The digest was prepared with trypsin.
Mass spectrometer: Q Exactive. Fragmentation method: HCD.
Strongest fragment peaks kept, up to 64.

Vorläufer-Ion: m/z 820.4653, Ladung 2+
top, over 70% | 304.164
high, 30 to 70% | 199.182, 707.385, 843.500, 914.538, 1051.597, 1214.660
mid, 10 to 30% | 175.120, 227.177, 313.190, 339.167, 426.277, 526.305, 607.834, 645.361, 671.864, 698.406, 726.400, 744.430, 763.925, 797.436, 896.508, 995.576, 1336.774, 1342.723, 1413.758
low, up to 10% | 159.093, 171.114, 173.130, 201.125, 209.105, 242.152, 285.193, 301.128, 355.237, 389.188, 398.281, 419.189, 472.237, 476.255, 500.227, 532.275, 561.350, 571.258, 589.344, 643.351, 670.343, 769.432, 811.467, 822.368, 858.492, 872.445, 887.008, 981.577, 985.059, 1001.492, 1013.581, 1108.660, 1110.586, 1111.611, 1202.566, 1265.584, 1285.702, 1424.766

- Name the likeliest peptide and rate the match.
  LLAGAYHAVVLLDER
Assignment confidence: 99%

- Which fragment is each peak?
  175.12  y1
304.16  y2
419.19  y3
532.28  y4
645.36  y5
744.43  y6
843.50  y7
914.54  y8
1051.60  y9
526.31  y9 2+
1214.66  y10
607.83  y10 2+
1285.70  y11
643.35  y11 2+
1342.72  y12
671.86  y12 2+
1413.76  y13
707.39  y13 2+
763.93  y14 2+
227.18  b2
355.24  b4
426.28  b5
589.34  b6
726.40  b7
797.44  b8
896.51  b9
995.58  b10
1108.66  b11
1336.77  b13
199.18  a2
398.28  a5
698.41  a7
811.47  precursor-H2O 2+
171.11  int. AV
209.11  int. HA
242.15  int. LAG
313.19  int. LAGA

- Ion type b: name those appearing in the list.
  b2, b4, b5, b6, b7, b8, b9, b10, b11 and b13.

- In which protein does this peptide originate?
  Dual specificity protein phosphatase 1 (DUSP1, P28562), residues 75 to 89.

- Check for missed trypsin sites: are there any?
  None were missed.

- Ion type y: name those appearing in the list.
  y1, y2, y3, y4, y5, y6, y7, y8, y9, y10, y11, y12, y13 and y14.